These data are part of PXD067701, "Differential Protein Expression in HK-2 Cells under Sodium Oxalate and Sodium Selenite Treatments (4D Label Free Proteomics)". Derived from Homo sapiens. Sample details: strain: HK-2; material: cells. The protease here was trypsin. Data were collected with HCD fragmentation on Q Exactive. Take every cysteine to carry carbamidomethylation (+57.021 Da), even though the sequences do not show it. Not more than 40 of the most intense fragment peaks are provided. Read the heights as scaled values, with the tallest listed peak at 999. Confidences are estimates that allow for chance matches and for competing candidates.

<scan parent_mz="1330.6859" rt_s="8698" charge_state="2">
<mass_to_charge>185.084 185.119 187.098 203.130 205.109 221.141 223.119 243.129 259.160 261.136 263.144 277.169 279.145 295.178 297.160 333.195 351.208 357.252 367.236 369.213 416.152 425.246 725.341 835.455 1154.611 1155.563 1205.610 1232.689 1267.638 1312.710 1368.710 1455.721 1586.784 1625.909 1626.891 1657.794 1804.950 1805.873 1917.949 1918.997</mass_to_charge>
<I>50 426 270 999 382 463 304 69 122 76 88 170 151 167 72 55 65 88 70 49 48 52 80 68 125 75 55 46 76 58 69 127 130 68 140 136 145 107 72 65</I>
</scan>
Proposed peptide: TINGEDILFAMSTLGFDSYVEPLK
Confidence in the match: probable, 90%
Alternative assignments: nothing close
Mods: none
Intensity explained: 15%
Cleavages seen: 8 of 23
Organism: Homo sapiens
Precursor neutral mass: 2659.357 Da
What each peak is: 357.252 -> y3; 835.455 -> y7; 1267.638 -> y11; 1368.710 -> y12; 1455.721 -> y13; 1586.784 -> y14; 1657.794 -> y15; 1917.949 -> y17; 1205.610 -> b11; 725.341 -> b7-H2O